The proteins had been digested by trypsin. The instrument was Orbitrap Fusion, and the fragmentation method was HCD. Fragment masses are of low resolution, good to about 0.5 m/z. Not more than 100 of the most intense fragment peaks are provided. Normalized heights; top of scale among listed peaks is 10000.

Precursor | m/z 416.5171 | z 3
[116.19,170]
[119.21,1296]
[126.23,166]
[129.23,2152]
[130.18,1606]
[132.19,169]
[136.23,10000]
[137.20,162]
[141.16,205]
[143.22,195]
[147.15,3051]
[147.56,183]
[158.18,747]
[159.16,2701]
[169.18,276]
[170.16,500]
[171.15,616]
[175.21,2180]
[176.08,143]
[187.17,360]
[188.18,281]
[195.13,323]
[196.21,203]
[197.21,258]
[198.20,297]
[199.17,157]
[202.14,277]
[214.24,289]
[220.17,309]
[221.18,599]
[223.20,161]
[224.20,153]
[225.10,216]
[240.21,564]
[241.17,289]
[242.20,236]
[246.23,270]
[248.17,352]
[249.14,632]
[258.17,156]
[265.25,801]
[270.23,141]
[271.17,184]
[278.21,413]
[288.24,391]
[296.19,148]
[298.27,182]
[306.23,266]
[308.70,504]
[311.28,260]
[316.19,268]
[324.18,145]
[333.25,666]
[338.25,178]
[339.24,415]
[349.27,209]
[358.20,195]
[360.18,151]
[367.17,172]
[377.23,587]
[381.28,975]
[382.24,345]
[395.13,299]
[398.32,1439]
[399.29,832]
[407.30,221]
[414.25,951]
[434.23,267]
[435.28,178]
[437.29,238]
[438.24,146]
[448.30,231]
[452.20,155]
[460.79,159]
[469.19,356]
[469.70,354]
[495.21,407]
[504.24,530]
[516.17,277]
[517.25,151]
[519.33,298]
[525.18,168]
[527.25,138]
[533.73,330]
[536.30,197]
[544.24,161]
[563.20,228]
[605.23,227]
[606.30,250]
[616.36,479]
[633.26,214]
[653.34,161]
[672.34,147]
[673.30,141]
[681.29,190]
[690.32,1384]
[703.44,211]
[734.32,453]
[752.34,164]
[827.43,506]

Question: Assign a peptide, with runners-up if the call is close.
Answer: YEQHGEGNWK
Match confidence: 0.99

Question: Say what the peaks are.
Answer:
129.23	y1-H2O
136.23	immonium Y
147.15	y1
159.16	immonium W
265.25	a2
316.19	y2-NH3
333.25	y2
414.25	y7²⁺
504.24	y4
633.26	y5
690.32	y6
827.43	y7